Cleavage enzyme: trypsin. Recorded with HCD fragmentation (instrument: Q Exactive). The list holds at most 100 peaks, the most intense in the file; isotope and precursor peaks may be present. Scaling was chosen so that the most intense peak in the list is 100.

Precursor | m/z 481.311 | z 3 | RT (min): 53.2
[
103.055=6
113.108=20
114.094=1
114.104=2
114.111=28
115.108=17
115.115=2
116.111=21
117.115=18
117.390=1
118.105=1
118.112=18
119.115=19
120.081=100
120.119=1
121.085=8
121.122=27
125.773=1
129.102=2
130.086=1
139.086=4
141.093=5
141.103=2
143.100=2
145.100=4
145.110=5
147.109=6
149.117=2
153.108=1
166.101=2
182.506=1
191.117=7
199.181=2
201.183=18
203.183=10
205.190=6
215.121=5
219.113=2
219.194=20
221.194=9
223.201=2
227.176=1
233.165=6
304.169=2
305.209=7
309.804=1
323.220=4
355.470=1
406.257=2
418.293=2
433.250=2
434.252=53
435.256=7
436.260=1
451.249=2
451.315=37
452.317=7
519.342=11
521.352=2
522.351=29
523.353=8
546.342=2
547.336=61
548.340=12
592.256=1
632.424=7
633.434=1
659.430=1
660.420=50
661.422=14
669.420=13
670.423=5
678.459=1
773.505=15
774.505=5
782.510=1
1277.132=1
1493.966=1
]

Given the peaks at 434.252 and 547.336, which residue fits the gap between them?
A residue mass of 113.084, that of leucine or isoleucine (L/I), matches the observed gap of 113.084.

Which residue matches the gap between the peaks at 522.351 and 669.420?
Taking the difference yields 147.069, in agreement with phenylalanine (F), residue mass 147.068.

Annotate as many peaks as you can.
y1 451.315, y2 522.351, y3 669.420, y4 782.510, b1 434.252, b2 547.336, b3 660.420, b4 773.505, a1 406.257, a2 519.342, a3 632.424, internal FA-CO 191.117, internal IL-CO 199.181, internal FA 219.113, internal IL 227.176, intact tag 305.209, tag reporter 113.108, tag reporter 114.104, tag reporter 114.111, tag reporter 115.108, tag reporter 115.115, tag reporter 116.111, tag reporter 117.115, tag reporter 118.105, tag reporter 118.112, tag reporter 119.115, tag reporter 120.119, tag reporter 121.122, b1 13C 435.256, b1 13C2 436.260, y1 13C 452.317, y2 13C 523.353, b2 13C 548.340, b3 13C 661.422, y3 13C 670.423, b4 13C 774.505

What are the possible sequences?
(itraq8)-EILLFAK(itraq8)
Est. probability: 95%
Runners-up: none found